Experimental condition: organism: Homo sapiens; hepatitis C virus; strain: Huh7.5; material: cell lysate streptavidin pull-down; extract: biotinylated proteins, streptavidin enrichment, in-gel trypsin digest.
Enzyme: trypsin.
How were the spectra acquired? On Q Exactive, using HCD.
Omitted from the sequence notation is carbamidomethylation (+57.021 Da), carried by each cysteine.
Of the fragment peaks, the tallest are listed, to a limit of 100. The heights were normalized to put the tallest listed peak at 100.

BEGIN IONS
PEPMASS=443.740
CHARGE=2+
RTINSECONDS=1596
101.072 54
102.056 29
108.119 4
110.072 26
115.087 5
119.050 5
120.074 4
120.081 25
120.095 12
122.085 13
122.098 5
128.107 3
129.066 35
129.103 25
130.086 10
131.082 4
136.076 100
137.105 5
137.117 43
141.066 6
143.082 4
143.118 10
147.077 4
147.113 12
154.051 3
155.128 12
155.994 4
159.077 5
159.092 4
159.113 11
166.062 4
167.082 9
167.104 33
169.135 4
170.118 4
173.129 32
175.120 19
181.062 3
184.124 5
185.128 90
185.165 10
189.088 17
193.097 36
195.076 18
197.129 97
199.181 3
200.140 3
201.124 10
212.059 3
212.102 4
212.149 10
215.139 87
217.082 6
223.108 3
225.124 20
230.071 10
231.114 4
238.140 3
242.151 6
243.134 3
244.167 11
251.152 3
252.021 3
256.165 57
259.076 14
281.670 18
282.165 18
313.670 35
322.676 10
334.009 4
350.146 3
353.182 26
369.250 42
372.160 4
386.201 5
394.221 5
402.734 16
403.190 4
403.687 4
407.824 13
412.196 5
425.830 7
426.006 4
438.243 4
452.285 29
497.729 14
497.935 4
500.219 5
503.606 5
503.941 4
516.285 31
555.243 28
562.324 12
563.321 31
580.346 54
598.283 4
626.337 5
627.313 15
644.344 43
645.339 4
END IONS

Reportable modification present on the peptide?
Yes. What should be reported: oxidation on M4 and a heavy SILAC label on R7.

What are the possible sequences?
* QLEM(ox)LAR(+10) | 0.99

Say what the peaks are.
101.072 = a1+, 102.056 = immonium E, 185.128 = y1+, 225.124 = b2-NH3+, 242.151 = b2+, 256.165 = y2+, 353.182 = b3-H2O+, 369.250 = y3+, 452.285 = y4-CH4SO+, 500.219 = b4-H2O+, 516.285 = y4+, 627.313 = y5-H2O+

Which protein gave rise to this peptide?
Beta-klotho (KLB, Q86Z14, Homo sapiens), residues 585 to 591.